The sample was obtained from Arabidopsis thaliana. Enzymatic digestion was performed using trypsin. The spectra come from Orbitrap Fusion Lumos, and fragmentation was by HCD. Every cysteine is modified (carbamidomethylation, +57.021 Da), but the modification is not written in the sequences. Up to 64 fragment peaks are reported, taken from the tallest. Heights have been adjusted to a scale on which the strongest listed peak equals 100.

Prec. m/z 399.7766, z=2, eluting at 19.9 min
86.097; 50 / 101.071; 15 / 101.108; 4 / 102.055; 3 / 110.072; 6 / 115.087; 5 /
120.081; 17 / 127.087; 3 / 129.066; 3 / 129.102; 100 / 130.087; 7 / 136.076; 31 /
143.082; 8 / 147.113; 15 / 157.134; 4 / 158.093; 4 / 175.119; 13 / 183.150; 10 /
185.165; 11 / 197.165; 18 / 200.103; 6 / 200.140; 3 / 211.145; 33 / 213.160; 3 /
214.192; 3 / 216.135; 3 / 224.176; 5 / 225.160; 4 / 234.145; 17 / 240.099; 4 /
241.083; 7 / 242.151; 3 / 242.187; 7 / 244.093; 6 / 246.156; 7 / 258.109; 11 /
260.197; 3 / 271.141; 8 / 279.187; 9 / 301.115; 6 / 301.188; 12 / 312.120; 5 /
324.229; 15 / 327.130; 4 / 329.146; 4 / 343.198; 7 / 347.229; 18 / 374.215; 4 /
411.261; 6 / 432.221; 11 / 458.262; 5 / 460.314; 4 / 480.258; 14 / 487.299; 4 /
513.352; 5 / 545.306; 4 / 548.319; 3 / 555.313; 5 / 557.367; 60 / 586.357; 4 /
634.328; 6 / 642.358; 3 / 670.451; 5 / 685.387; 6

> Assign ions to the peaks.
129.102: y1-H2O; 557.367: y5; 86.097: imm L/I; 347.229: y3; 234.145: y2; 324.229: internal IPL; 147.113: y1; 279.187: y5 2+; 130.087: y1-NH3; 242.187: b2; 411.261: internal PLIS; 224.176: b2-H2O; 670.451: y6; 460.314: y4; 101.108: a1; 225.160: b2-NH3; 214.192: a2; 216.135: y2-H2O

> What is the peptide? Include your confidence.
KIPLISK
Estimated confidence: 0.99
Runners-up: -

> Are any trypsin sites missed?
1, C-terminal to K1.

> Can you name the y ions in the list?
y1, y2, y3, y4, y5 and y6.

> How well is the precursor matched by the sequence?
The calculated m/z comes out at 399.7760, for an error of +1.5 ppm.

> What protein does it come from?
(thale cress) hypothetical protein (AT9943_LOCUS5059, A0A7G2E7P8), residues 553 to 559 (shared; other genes: 2).